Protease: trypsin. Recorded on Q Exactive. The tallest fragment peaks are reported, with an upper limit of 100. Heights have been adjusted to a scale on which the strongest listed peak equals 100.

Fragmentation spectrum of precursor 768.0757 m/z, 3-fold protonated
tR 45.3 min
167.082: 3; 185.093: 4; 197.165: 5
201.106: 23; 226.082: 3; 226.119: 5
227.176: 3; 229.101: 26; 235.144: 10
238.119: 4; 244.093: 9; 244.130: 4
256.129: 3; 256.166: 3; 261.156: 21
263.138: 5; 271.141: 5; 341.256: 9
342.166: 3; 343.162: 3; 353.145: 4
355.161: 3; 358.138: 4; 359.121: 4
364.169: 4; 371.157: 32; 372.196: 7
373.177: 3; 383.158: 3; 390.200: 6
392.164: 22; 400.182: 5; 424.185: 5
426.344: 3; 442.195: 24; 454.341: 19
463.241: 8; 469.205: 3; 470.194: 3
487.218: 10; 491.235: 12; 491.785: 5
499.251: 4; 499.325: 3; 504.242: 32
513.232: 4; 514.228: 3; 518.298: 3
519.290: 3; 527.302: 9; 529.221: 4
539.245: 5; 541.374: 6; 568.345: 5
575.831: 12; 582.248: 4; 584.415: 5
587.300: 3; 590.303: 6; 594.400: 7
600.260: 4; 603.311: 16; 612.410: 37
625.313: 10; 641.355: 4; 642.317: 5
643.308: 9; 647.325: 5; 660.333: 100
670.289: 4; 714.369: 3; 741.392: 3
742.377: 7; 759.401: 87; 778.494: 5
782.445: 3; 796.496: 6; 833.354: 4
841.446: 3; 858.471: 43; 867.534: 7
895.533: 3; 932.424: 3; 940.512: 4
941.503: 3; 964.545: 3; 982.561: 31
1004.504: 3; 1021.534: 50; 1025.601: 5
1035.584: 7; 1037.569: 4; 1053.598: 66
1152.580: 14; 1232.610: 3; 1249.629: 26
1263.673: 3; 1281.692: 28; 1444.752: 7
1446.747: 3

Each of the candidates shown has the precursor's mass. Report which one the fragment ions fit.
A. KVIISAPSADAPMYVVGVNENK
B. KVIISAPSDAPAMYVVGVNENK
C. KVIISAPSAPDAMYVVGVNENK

A, which is KVIISAPSADAPMYVVGVNENK.

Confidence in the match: almost certain
Assigned peaks: 167.082 int. PS-H2O, 185.093 int. PS, 201.106 int. PM-CO, 226.082 int. NE-H2O, 227.176 int. II, 229.101 int. PM, 235.144 int. YV-CO, 238.119 int. SAP-H2O, 244.093 int. NE, 244.130 y2-NH3, 256.129 int. SAP, 256.166 int. VVG, 261.156 y2, 263.138 int. YV, 271.141 int. GVN, 341.256 b3, 343.162 int. VNE, 355.161 int. ADAP, 358.138 int. NEN, 371.157 int. PSAD, 373.177 y3-NH3, 390.200 y3, 392.164 int. PMY, 400.182 int. GVNE, 426.344 a4, 442.195 int. PSADA, 454.341 b4, 487.218 y4-NH3, 491.235 int. PMYV, 491.785 b10²⁺, 504.242 y4, 518.298 b11-H2O²⁺, 527.302 b11²⁺, 539.245 int. PSADAP, 541.374 b5, 575.831 b12²⁺, 584.415 a6, 590.303 int. PMYVV, 594.400 b6-H2O, 603.311 y5, 612.410 b6, 625.313 y11²⁺, 641.355 b13²⁺, 642.317 y6-H2O, 643.308 y6-NH3, 647.325 int. PMYVVG, 660.333 y6, 714.369 b14-NH3²⁺, 741.392 y7-H2O, 742.377 y7-NH3, 759.401 y7, 796.496 b8, 841.446 y8-NH3, 858.471 y8, 867.534 b9, 964.545 b10-H2O, 982.561 b10, 1004.504 y9-NH3, 1021.534 y9, 1025.601 a11, 1035.584 b11-H2O, 1053.598 b11, 1152.580 y10, 1232.610 y11-NH3, 1249.629 y11, 1263.673 b13-H2O, 1281.692 b13, 1444.752 b14